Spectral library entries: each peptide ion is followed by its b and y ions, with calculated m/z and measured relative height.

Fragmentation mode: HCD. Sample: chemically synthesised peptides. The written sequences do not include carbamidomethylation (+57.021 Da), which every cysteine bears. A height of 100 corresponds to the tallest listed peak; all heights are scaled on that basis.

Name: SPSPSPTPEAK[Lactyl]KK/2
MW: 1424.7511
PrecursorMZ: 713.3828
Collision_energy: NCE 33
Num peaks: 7
147.1128 32 y1
185.0921 5 b2
272.1241 5 b3
369.1768 100 b4
751.3621 9 b8
951.4418 7 b10
1151.5579 6 b11

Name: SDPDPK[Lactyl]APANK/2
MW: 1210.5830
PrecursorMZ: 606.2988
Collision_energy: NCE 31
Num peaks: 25
147.1128 44 y1
203.0663 22 b2
261.1557 21 y2
300.1190 5 b3
332.1928 3 y3
399.2294 100 y7^2
415.1460 7 b4
429.2456 51 y4
456.7429 7 y8^2
476.2245 3 b9^2
500.2827 31 y5
505.2693 79 y9^2
512.1987 1 b5
533.2460 1 b10^2
562.7828 1 y10^2
700.3988 8 y6
712.3148 2 b6
783.3519 4 b7
797.4516 89 y7
880.4047 1 b8
912.4785 17 y8
951.4418 1 b9
1009.5313 11 y9
1065.4847 1 b10
1124.5582 1 y10

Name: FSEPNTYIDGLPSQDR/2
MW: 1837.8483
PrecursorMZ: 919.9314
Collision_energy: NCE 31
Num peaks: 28
175.1190 43 y1
235.1077 13 b2
290.1459 2 y2
364.1503 5 b3
418.2045 3 y3
461.2031 3 b4
505.2365 6 y4
575.2460 3 b5
602.2892 100 y5
632.8120 2 y11^2
676.2937 3 b6
715.3734 13 y6
738.3599 20 y13^2
772.3948 49 y7
839.3570 7 b7
887.4218 84 y8
952.4411 1 b8
1000.5058 48 y9
1067.4680 1 b9
1124.4895 2 b10
1163.5691 21 y10
1237.5735 3 b11
1264.6168 14 y11
1334.6263 1 b12
1378.6598 9 y12
1421.6583 1 b13
1475.7125 15 y13
1691.7871 1 y15